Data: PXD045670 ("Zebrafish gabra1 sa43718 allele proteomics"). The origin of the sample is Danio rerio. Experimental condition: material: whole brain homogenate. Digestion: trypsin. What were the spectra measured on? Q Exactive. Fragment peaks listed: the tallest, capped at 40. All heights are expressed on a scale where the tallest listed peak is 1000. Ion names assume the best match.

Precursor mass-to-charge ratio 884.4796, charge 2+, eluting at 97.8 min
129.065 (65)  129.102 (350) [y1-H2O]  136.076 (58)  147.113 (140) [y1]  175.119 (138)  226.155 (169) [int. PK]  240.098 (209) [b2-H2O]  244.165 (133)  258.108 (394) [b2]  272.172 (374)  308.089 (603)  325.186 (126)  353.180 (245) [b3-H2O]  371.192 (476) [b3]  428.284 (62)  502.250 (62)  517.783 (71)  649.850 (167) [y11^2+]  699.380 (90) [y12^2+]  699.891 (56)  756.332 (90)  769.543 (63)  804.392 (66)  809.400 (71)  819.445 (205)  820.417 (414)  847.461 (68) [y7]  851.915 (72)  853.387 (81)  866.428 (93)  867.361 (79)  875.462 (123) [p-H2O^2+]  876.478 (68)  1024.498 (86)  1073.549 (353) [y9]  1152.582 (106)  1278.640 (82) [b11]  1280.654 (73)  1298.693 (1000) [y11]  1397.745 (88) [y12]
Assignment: EQIVPKPEEEVSQKK, very strong, 99%
Modified residues: none; Molecular formula: C77H130N20O27; Share of listed intensity explained: 54%; Protein match: Large ribosomal subunit protein uL22 (rpl17, Q7T1K0); Measured neutral mass: 1766.945 Da